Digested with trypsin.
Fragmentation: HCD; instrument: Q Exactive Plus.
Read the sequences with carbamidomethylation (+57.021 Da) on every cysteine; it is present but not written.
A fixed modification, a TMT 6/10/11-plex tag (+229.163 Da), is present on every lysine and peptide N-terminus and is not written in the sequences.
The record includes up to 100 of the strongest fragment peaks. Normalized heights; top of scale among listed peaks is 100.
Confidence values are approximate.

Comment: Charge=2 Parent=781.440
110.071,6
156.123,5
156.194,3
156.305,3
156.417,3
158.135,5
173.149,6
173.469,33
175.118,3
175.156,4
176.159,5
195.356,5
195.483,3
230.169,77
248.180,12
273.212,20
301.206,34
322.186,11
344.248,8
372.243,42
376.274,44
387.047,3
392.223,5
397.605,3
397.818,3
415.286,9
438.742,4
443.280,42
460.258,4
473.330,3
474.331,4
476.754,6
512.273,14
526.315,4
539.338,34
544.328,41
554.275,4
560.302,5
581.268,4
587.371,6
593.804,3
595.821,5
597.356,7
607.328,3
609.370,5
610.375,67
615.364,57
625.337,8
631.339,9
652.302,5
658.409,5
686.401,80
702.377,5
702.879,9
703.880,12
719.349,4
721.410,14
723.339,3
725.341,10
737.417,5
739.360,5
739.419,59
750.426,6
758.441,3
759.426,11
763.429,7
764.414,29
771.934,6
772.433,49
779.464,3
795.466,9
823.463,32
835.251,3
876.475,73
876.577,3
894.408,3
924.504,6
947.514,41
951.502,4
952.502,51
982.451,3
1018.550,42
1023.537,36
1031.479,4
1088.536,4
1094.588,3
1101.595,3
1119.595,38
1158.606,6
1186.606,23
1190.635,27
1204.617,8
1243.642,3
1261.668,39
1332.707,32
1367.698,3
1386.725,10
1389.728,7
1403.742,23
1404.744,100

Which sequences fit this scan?
* AAATAAHEAYK | near certain, 99%

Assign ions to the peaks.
[(110.071, "H immonium"), (230.169, "tag ion"), (273.212, "a(1)"), (301.206, "b(1)"), (344.248, "a(2)"), (372.243, "b(2)"), (376.274, "y(1)"), (415.286, "a(3)"), (438.742, "y(5)++"), (443.280, "b(3)"), (476.754, "b(8)++"), (512.273, "b(9)++"), (526.315, "b(4)-H2O"), (539.338, "y(2)"), (544.328, "b(4)"), (560.302, "y(8)++"), (587.371, "a(5)"), (593.804, "b(10)++"), (595.821, "y(9)++"), (597.356, "b(5)-H2O"), (610.375, "y(3)"), (615.364, "b(5)"), (631.339, "y(10)++"), (658.409, "a(6)"), (686.401, "b(6)"), (721.410, "y(4)-H2O"), (739.419, "y(4)"), (772.433, "parent-H2O++"), (795.466, "a(7)"), (823.463, "b(7)"), (876.475, "y(5)"), (924.504, "a(8)"), (947.514, "y(6)"), (952.502, "b(8)"), (1018.550, "y(7)"), (1023.537, "b(9)"), (1101.595, "y(8)-H2O"), (1119.595, "y(8)"), (1158.606, "a(10)"), (1186.606, "b(10)"), (1190.635, "y(9)"), (1261.668, "y(10)")]